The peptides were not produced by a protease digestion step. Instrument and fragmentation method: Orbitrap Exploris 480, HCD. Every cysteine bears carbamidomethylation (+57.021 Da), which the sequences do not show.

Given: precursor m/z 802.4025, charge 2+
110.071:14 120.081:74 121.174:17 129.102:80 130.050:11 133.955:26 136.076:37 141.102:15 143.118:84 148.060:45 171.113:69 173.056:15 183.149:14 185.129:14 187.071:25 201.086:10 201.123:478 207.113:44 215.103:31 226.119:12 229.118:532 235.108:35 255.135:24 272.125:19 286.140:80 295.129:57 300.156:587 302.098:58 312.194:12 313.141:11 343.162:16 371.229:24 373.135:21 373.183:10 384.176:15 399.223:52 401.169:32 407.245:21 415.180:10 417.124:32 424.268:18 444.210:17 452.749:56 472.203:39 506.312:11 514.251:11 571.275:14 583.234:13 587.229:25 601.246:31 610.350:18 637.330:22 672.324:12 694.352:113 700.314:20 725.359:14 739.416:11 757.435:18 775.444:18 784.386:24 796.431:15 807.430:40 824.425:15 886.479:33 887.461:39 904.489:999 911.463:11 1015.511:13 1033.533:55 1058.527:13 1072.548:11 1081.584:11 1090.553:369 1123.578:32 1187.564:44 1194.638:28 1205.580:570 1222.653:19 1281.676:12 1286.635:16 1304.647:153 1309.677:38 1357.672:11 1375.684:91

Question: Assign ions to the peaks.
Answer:
m/z 148.060: y1
m/z 295.129: y2
m/z 637.330: y5
m/z 694.352: y6
m/z 807.430: y7
m/z 904.489: y8
m/z 452.749: y8^2
m/z 1033.533: y9
m/z 1090.553: y10
m/z 1205.580: y11
m/z 1304.647: y12
m/z 1375.684: y13
m/z 229.118: b2
m/z 300.156: b3
m/z 399.223: b4
m/z 514.251: b5
m/z 571.275: b6
m/z 700.314: b7
m/z 1123.578: b11
m/z 1222.653: b12
m/z 1309.677: b13
m/z 130.050: y1-H2O
m/z 886.479: y8-H2O
m/z 887.461: y8-NH3
m/z 1072.548: y10-H2O
m/z 1187.564: y11-H2O
m/z 1286.635: y12-H2O
m/z 1357.672: y13-H2O
m/z 201.123: a2
m/z 371.229: a4
m/z 672.324: a7
m/z 1281.676: a13
m/z 143.118: internal AV-CO
m/z 171.113: internal AV
m/z 173.056: internal DG
m/z 185.129: internal IA
m/z 187.071: internal GE
m/z 207.113: internal SF-CO
m/z 215.103: internal VD
m/z 235.108: internal SF
m/z 272.125: internal VDG
m/z 286.140: internal AVD
m/z 302.098: internal DGE
m/z 343.162: internal AVDG
m/z 401.169: internal VDGE
m/z 424.268: internal PLGR
m/z 120.081: imm(F)

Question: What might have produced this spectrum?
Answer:
1. DIAVDGEPLGRVSFE | 0.99

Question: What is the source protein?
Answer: Peptidyl-prolyl cis-trans isomerase A (PPIA, P62937), residues 9 to 23.

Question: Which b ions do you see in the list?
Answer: b2, b3, b4, b5, b6, b7, b11, b12 and b13.